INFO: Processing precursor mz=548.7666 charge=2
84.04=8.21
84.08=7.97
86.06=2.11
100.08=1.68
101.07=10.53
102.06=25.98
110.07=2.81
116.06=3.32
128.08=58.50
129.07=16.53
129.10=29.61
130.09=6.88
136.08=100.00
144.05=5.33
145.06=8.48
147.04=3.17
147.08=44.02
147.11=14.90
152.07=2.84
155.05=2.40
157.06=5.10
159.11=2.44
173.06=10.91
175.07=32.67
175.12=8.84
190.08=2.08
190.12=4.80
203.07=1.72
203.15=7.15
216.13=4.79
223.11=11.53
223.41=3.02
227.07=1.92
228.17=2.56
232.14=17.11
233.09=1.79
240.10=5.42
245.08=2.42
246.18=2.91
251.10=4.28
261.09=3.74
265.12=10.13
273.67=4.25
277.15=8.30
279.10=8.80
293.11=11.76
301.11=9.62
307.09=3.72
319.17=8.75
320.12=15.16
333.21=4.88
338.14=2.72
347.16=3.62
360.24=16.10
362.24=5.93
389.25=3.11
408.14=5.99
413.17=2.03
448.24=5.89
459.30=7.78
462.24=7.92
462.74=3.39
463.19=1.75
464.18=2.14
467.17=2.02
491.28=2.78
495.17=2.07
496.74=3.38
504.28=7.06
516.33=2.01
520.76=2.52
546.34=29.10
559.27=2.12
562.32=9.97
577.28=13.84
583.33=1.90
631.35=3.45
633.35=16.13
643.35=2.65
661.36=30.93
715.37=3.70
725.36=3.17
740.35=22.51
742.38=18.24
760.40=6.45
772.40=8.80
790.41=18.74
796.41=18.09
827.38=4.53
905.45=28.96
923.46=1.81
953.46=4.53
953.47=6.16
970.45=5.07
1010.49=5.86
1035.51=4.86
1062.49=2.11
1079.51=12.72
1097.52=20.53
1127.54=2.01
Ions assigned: 147.11 (y1+ +K); 362.24 (y3+ +SK); 491.28 (y4+ +E); 562.32 (y5+ +A); 633.35 (y6+ +A); 796.41 (y7+ +Y); 462.74 (y8++ +Q); 173.06 (b1+ +[+43.0058]-E); 301.11 (b2+ +Q); 464.18 (b3+ +Y); 129.10 (y1-H2O+); 130.09 (y1-NH3+); 145.06 (a1+); 84.04 (immonium E-H2O); 84.08 (immonium K-NH3); 101.07 (immonium Q); 102.06 (immonium E); 136.08 (immonium Y)
Top candidate: [+43.0058]-EQYAAESKK
Assignment confidence: 0.75
Precursor neutral mass: 1095.519 Da

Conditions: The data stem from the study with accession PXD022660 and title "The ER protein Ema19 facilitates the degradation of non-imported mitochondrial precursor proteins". Organisms in this study: Chlamydomonas reinhardtii and Saccharomyces cerevisiae. Recorded for this sample: material: cell lysate; medium: full medium with 2% glucose; extract: GFP-Trap co-immunoprecipitation, on-bead tryptic digest. The protease used was trypsin. Which instrument? Q Exactive HF. The software merged each recognised isotope cluster into one peak at charge 1.